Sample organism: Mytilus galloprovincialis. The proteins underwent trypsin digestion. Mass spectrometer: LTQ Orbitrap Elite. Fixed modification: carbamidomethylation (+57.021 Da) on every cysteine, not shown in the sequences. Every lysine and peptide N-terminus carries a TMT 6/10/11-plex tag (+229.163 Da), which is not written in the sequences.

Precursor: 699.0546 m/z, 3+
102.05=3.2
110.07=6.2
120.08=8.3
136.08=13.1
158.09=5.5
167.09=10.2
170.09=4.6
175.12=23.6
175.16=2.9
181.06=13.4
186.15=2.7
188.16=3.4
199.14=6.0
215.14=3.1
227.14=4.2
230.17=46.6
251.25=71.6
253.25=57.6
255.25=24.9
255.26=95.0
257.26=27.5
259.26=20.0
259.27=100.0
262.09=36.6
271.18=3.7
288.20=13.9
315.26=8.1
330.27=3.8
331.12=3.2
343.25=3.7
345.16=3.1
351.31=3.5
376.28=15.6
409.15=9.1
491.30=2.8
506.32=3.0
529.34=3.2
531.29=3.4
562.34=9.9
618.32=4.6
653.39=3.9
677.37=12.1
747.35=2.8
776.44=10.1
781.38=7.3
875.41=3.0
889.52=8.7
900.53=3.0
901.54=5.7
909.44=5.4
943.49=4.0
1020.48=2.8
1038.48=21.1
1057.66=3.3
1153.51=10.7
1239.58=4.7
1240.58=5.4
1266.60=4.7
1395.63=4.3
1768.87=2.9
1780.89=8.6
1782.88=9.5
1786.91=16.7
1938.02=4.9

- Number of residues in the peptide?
  Residues: 13.

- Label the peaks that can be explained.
  102.05,imm. E
136.08,imm. Y
158.09,y(1)-NH3
175.12,y(1)
230.17,cleaved tag
271.18,y(2)-NH3
288.20,y(2)
315.26,a(1)
343.25,b(1)
529.34,b(5)++
531.29,y(4)
618.32,y(5)
781.38,y(6)
909.44,y(7)
1020.48,y(8)-H2O
1038.48,y(8)
1057.66,b(5)
1153.51,y(9)
1266.60,y(10)
1395.63,y(11)

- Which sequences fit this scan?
  * IKELDEQYSNELR | confident

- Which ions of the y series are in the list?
  y1, y2, y4, y5, y6, y7, y8, y9, y10 and y11.

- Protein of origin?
  STE20-like kinase (MGAL_10B065022, A0A8B6CCH4), residues 1193 to 1205.